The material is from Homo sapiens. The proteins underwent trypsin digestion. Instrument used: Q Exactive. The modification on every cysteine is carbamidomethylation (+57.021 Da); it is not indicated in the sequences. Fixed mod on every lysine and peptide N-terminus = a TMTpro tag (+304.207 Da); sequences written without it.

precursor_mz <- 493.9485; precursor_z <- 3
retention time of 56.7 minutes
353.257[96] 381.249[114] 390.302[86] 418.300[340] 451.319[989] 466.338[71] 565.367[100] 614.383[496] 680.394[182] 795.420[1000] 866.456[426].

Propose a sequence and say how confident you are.
IFDDAYK (near certain)

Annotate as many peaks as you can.
795.420 (b4); 451.319 (y1); 614.383 (y2); 866.456 (b5); 418.300 (b1); 680.394 (b3); 565.367 (b2); 390.302 (a1)

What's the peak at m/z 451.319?
The peak at m/z 451.319 comes from y1, that is, the last residue (K), charge 1+.

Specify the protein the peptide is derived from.
Vesicle-fusing ATPase (NSF, P46459), residues 588 to 594.